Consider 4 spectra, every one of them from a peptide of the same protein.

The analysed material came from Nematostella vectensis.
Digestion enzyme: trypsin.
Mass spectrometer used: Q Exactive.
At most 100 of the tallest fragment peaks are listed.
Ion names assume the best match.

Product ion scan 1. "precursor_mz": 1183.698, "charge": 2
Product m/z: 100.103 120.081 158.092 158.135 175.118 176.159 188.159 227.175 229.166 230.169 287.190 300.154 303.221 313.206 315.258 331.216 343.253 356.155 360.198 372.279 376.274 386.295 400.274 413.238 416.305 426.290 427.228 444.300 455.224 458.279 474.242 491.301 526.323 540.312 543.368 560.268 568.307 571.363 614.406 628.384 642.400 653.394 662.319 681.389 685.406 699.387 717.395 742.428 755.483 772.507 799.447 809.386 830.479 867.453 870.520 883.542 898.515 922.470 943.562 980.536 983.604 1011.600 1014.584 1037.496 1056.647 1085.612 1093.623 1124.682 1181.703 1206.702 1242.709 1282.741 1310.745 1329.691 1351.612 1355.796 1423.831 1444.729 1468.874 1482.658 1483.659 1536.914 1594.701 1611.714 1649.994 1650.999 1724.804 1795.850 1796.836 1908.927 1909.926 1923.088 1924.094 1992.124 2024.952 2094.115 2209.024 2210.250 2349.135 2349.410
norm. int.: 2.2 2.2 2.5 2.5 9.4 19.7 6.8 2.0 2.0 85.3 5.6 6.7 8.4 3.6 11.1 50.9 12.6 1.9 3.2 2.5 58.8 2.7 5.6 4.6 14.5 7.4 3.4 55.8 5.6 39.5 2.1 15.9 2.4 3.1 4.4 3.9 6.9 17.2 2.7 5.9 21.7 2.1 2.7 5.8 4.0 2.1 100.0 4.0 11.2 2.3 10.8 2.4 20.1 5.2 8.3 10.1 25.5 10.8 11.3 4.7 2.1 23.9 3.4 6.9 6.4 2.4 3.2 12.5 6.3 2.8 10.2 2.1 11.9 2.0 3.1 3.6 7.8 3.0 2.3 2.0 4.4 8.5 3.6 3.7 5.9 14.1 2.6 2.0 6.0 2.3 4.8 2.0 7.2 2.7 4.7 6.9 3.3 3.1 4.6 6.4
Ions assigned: 376.274 y1, 491.301 y2, 717.395 y4, 830.479 y5, 943.562 y6, 1056.647 y7, 1242.709 y9, 1355.796 y10, 1468.874 y11, 1923.088 y17, 331.216 b1, 444.300 b2, 628.384 b4, 685.406 b5, 742.428 b6, 799.447 b7, 898.515 b8, 1011.600 b9, 1124.682 b10, 1181.703 b11, 1310.745 b12, 1423.831 b13, 1536.914 b14, 1649.994 b15, 699.387 y4-H2O, 426.290 b2-H2O, 303.221 a1, 416.305 a2, 870.520 a8, 983.604 a9, 227.175 internal LL, 300.154 internal LGE, 356.155 internal PSGGG, 413.238 internal LLGE, 455.224 internal PSGGGV, 230.169 tag ion
Putative IDs:
- (tmt)-TLPSGGGVLLGEILLPEDK(tmt) (prob. 99%)

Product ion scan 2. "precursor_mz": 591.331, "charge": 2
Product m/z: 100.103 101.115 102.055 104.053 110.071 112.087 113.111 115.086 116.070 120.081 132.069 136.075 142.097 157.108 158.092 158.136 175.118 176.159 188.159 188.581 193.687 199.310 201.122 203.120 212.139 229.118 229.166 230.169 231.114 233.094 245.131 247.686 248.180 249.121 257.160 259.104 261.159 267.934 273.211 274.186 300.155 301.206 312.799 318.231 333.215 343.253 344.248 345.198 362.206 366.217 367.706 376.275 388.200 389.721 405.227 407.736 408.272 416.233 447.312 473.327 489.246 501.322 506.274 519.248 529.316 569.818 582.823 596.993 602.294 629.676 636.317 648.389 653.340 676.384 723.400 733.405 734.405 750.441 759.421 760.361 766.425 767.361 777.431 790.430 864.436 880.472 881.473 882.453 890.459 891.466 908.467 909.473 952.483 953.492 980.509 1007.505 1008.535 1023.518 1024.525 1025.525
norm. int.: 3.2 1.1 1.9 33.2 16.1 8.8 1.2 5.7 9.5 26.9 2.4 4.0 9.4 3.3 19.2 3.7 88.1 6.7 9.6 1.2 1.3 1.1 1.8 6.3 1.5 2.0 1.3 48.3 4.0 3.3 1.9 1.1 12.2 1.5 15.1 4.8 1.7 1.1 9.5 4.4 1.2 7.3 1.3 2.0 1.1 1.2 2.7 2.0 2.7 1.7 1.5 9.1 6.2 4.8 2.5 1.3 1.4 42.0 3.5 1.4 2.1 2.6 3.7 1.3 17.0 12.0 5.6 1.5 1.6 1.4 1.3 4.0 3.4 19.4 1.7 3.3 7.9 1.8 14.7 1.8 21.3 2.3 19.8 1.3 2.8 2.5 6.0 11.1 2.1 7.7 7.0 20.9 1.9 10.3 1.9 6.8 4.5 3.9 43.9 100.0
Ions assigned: 175.118 y1, 274.186 y2, 405.227 y3, 506.274 y4, 653.340 y5, 766.425 y6, 301.206 b1, 416.233 b2, 529.316 b3, 676.384 b4, 777.431 b5, 908.467 b6, 157.108 y1-H2O, 158.092 y1-NH3, 257.160 y2-NH3, 388.200 y3-NH3, 489.246 y4-NH3, 636.317 y5-NH3, 759.421 b5-H2O, 890.459 b6-H2O, 273.211 a1, 501.322 a3, 648.389 a4, 880.472 a6, 201.122 internal DL-CO, 203.120 internal MV-CO, 229.118 internal DL, 231.114 internal MV, 233.094 internal TM, 249.121 internal FT, 261.159 internal LF, 362.206 internal LFT, 104.053 M immonium, 112.087 R-NH3 immonium, 120.081 F immonium, 230.169 tag ion
Putative IDs:
- (tmt)-ADLFTMVR (prob. 99%)

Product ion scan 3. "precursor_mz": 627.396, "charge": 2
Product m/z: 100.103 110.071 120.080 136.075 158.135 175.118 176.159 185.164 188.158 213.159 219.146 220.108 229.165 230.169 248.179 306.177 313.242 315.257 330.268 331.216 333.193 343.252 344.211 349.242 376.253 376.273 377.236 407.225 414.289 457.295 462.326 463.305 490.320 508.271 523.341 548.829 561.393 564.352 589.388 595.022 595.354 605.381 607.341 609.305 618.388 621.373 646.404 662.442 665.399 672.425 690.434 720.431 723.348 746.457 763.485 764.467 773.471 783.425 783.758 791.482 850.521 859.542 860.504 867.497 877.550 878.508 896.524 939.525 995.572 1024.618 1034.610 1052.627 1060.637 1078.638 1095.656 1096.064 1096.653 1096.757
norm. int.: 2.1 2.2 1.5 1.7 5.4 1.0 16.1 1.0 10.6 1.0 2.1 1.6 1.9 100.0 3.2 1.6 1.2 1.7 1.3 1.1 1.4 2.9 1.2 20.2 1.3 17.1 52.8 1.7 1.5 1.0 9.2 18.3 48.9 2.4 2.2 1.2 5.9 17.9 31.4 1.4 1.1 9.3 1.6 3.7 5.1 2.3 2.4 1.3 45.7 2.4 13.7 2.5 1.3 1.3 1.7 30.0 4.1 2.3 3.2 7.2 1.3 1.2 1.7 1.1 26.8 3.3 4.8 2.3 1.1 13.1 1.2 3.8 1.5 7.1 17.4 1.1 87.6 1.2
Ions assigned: 376.273 y1, 463.305 y2, 564.352 y3, 665.399 y4, 764.467 y5, 877.550 y6, 377.236 b1, 490.320 b2, 589.388 b3, 690.434 b4, 791.482 b5, 878.508 b6, 746.457 y5-H2O, 859.542 y6-H2O, 672.425 b4-H2O, 773.471 b5-H2O, 860.504 b6-H2O, 349.242 a1, 462.326 a2, 561.393 a3, 662.442 a4, 763.485 a5, 850.521 a6, 618.388 precursor-H2O++, 185.164 internal LV-CO, 213.159 internal LV, 120.080 F immonium, 230.169 tag ion
Putative IDs:
- (tmt)-FLVTTSK(tmt) (prob. 99%)

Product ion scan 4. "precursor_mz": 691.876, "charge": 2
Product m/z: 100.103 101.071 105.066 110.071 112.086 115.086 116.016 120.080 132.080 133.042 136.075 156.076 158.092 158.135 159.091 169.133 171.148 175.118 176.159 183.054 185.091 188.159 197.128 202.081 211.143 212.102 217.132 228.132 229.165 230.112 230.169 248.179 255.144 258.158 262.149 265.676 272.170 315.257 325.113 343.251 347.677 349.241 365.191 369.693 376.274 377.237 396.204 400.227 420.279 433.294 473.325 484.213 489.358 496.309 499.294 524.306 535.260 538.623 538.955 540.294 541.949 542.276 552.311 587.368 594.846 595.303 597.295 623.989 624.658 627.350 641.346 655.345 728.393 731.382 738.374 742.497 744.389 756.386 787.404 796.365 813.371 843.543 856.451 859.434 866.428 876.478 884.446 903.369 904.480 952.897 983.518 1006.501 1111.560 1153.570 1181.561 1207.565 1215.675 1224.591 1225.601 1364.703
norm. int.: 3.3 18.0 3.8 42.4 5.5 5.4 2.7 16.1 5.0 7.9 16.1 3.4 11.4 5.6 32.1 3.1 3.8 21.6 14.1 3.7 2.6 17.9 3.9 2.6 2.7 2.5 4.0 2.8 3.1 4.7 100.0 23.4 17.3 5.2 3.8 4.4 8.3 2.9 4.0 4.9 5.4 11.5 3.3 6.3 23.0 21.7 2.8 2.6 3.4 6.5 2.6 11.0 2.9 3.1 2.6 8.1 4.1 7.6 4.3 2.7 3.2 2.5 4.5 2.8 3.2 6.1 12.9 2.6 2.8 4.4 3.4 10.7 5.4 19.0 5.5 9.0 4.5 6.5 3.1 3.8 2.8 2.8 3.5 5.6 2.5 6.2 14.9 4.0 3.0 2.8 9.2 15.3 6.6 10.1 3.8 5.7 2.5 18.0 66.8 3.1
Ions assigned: 175.118 y1, 272.170 y2, 400.227 y3, 499.294 y4, 627.350 y5, 728.393 y6, 859.434 y7, 1006.501 y8, 377.237 b1, 524.306 b2, 655.345 b3, 756.386 b4, 884.446 b5, 983.518 b6, 1111.560 b7, 158.092 y1-NH3, 255.144 y2-NH3, 738.374 b4-H2O, 866.428 b5-H2O, 349.241 a1, 496.309 a2, 856.451 a5, 101.071 Q immonium, 112.086 R-NH3 immonium, 120.080 F immonium, 230.169 tag ion
Putative IDs:
- (tmt)-FFMTQVQPR (prob. 99%)

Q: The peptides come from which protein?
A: Acetylserotonin O-methyltransferase (NEMVEDRAFT_v1g179511, A7RLU9).

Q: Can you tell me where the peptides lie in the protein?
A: FLVTTSK (101-107), FFMTQVQPR (116-124), ADLFTMVR (251-258), TLPSGGGVLLGEILLPEDK (278-296).

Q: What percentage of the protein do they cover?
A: 12% of the protein: 43 of 355 residues.